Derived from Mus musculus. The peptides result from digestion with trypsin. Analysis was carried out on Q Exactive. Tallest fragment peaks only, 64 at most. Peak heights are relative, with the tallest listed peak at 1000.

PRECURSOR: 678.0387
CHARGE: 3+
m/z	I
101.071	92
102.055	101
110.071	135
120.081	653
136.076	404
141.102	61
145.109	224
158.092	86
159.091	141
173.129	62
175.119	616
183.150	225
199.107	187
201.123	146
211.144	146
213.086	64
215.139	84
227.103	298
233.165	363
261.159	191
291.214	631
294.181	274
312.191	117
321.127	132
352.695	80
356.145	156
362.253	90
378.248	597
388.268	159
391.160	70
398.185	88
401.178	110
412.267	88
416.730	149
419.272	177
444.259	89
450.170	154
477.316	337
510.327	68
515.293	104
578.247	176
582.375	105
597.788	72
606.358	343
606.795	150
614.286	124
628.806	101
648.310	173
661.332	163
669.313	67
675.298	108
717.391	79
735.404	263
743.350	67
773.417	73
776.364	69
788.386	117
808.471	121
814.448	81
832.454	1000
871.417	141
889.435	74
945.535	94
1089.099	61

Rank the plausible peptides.
LFDSDPITVVLPEEVSK[iTRAQ4plex]
Confidence: 0.99
Close rivals: none found

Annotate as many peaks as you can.
102.055 (E immonium); 120.081 (F immonium); 145.109 (intact tag); 173.129 (internal TV-CO); 183.150 (internal PI-CO); 199.107 (internal PE-CO); 201.123 (internal TV); 211.144 (internal PI); 213.086 (internal DP); 215.139 (internal IT); 227.103 (internal PE); 233.165 (a2+); 261.159 (b2+); 291.214 (y1+); 294.181 (internal PIT-H2O); 312.191 (internal PIT); 356.145 (internal PEE); 378.248 (y2+); 416.730 (y6++); 477.316 (y3+); 510.327 (internal PITVV); 578.247 (b5+); 606.358 (y4+); 675.298 (b6+); 717.391 (y5-H2O+); 735.404 (y5+); 788.386 (b7+); 814.448 (y6-H2O+); 832.454 (y6+); 871.417 (b8-H2O+); 889.435 (b8+); 945.535 (y7+)

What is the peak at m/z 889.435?
The ion observed at m/z 889.435 is b8+. It represents the first 8 residues (LFDSDPIT), charge 1+.

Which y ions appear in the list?
y1, y2, y3, y4, y5, y6 and y7.

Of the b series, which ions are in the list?
b2, b5, b6, b7 and b8.